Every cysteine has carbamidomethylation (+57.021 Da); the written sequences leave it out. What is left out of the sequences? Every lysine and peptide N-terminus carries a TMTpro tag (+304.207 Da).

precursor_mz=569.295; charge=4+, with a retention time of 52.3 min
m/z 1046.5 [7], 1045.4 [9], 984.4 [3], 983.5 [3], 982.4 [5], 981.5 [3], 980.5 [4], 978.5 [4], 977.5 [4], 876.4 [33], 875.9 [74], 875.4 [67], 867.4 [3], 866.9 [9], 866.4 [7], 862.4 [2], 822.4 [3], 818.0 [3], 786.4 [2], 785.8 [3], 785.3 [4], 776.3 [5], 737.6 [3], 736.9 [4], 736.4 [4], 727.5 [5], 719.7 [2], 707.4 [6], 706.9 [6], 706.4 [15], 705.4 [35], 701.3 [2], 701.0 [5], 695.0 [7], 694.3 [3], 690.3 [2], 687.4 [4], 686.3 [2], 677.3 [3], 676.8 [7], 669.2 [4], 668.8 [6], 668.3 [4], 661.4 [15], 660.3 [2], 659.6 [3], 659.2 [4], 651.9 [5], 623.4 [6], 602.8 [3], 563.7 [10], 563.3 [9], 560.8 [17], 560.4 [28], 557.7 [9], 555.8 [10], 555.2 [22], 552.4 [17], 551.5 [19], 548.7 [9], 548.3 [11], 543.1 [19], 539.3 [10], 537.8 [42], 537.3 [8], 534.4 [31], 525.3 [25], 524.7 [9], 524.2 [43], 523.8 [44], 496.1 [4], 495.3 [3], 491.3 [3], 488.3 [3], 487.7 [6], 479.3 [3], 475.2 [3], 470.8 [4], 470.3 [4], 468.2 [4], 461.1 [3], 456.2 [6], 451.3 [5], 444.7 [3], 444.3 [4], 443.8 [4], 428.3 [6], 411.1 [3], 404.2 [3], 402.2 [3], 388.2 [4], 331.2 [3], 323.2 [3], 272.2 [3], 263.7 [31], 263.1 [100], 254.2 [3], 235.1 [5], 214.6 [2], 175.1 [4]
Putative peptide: VATEPHSASWTYDPPRR, very high
Modifications: only the fixed ones
Molecular formula: C95[13C]7H153N27[15N]2O30
Theoretical neutral mass: 2273.1514 Da
Matched intensity: 29%
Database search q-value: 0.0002
Protein: Putative DNA-binding protein (KY5_5984c, A0A291QHC9)
Residues: 157-173
Protein's organism: Streptomyces formicae
Observed mass: 2273.151 Da
Stretches of unproven order: A2-E4, P5-D13
Assignments: 175.1 is y1, 263.1 is y4++, 331.2 is y2, 404.2 is b1, 428.3 is y3, 524.2 is y13+++, 548.3 is a3, 705.4 is b4, 706.4 is b4 iso1, 866.9 is b13-H2O++ or b13-NH3++, 875.9 is b13++

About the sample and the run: Organism: Streptomyces formicae. Sample conditions: material: whole-cell biomass; medium: SFM agar; time: 5 days growth. The protease used was trypsin. Peptides were fragmented with CID and the spectra were recorded on Orbitrap Eclipse. Fragments were measured at unit resolution, so match them within 0.5 m/z.